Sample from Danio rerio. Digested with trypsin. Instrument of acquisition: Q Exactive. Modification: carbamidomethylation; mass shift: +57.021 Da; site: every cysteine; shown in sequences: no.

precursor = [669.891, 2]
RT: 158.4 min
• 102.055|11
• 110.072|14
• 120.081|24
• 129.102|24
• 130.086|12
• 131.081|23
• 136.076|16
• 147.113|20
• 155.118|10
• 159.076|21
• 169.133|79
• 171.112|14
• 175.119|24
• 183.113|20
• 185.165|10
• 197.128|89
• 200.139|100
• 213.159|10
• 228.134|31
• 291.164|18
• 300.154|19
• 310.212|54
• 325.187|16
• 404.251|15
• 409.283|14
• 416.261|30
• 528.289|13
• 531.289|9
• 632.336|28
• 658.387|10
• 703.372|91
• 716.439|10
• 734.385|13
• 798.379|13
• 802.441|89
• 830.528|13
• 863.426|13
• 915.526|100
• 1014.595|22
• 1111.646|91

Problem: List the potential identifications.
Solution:
- NLPVLVATDVAAR - very strong, 99%

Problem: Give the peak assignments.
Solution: 175.119 [y1+ +R]; 416.261 [y4+ +VAA]; 531.289 [y5+ +D]; 632.336 [y6+ +T]; 703.372 [y7+ +A]; 802.441 [y8+ +V]; 915.526 [y9+ +L]; 1014.595 [y10+ +V]; 1111.646 [y11+ +P]; 228.134 [b2+ +NL]; 325.187 [b3+ +P]; 200.139 [a2+]; 169.133 [internal-PV-CO]; 171.112 [internal-VA]; 185.165 [internal-VL-CO]; 197.128 [internal-PV]; 213.159 [internal-VL]; 310.212 [internal-LPV]; 409.283 [internal-PVLV]

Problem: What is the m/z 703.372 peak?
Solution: m/z 703.372 corresponds to y7+, i.e. the last 7 residues (ATDVAAR), charge 1+.

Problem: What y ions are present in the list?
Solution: y1, y4, y5, y6, y7, y8, y9, y10 and y11.

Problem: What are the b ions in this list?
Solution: b2 and b3.